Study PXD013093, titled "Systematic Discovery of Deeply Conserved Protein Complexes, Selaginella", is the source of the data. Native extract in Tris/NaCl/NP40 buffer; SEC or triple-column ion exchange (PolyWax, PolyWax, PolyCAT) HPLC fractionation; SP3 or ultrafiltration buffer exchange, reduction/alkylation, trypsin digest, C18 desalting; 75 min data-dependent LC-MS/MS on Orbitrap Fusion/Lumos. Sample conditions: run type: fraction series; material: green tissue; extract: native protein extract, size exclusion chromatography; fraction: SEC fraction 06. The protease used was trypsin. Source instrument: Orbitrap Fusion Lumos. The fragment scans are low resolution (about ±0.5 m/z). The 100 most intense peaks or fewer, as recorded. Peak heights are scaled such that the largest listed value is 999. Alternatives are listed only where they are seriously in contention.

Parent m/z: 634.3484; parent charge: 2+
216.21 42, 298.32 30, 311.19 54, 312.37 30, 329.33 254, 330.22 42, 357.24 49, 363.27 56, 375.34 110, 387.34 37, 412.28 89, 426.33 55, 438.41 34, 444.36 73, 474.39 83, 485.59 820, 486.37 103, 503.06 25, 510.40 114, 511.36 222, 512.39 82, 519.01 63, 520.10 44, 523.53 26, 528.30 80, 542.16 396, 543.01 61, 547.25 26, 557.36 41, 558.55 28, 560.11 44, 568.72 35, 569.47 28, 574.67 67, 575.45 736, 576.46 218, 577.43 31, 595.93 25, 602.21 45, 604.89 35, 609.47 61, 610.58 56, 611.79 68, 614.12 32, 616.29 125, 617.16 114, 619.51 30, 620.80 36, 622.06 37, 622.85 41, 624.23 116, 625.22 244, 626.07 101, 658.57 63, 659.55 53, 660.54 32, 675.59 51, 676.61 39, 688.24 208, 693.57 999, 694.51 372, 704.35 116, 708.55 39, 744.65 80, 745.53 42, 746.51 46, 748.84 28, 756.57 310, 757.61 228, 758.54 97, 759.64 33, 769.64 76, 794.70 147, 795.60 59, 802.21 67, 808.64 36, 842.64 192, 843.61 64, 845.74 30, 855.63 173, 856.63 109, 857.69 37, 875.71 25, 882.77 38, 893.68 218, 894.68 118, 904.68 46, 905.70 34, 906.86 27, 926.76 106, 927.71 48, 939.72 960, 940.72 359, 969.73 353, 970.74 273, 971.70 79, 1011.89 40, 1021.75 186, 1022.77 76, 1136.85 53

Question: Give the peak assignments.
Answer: 375.34: y3, 474.39: y4, 575.45: y5, 842.64: y8, 939.72: y9, 216.21: b2, 329.33: b3, 426.33: b4, 523.53: b5, 693.57: b7, 794.70: b8, 893.68: b9, 1021.75: b10, 1136.85: b11, 675.59: b7-18, 875.71: b9-18, 576.46: y5+i, 694.51: b7+i, 795.60: b8+i, 843.61: y8+i, 894.68: b9+i, 940.72: y9+i, 1022.77: b10+i

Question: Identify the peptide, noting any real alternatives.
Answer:
1. QSLPPGLTVQDL (confidence 0.99)

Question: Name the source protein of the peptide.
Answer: 60S ribosomal protein L38 (SELMODRAFT_270247, D8QP43), residues 58 to 69.

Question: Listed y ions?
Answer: y3, y4, y5, y8 and y9.

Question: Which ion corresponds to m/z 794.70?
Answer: What appears at m/z 794.70 is b8, namely the first 8 residues (QSLPPGLT), charge 1+.

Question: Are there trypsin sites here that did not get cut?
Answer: No, none.